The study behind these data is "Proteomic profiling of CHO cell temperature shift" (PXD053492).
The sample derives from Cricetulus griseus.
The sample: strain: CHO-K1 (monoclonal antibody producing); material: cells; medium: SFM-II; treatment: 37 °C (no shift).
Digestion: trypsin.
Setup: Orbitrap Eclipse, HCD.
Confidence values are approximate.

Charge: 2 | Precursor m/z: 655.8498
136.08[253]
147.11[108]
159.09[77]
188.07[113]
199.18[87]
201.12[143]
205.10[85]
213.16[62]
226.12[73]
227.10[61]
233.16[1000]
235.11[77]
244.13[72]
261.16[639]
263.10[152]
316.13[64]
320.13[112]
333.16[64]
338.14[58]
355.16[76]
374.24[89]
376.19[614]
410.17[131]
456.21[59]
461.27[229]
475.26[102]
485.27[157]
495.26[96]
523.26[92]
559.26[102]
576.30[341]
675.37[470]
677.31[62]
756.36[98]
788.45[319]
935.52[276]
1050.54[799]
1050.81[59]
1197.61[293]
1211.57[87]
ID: IFDFLVDSINK
Est. probability: 0.99
Not ruled out: none
Error: -5.2 ppm
Intensity explained: 78%
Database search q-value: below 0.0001
Precursor neutral mass: 1309.685 Da
Order taken from the database: none
Fragment annotation:
y1 147.11
internal SI 201.12
internal LV 213.16
a2 233.16
internal FD-28 235.11
y2-17 244.13
b2 261.16
internal FD 263.10
y3 374.24
b3 376.19
internal FDF 410.17
y4 461.27
internal DFLV 475.26
a4 495.26
b4 523.26
y5 576.30
y6 675.37
y7 788.45
y8 935.52
b9 1050.54
y10 1197.61